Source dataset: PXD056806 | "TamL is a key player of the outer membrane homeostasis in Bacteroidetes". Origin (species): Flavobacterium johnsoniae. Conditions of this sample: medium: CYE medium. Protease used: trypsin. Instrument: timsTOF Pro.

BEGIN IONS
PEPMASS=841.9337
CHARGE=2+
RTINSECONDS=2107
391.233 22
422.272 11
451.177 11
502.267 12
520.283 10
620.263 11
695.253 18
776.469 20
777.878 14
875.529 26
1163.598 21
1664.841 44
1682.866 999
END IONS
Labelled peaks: y3 +PFK 391.23, y4 +E 520.28, y6 +KK 776.47, y7 +V 875.53, b4 451.18, b6 +DE 695.25, b10 1163.60, y4-H2O 502.27, precursor 1682.87
Candidate: YASEDEIVKKEPFK [90%]
PTMs: none
Formula: C77H119N17O25
Calculated monoisotopic mass: 1681.8563 Da
Explained intensity: 93%
Backbone bonds with an ion: 6 of 13
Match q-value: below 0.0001
Protein: 4Fe-4S ferredoxin, iron-sulfur binding domain protein (Fjoh_2539, A5FGW2)
Organism: Flavobacterium johnsoniae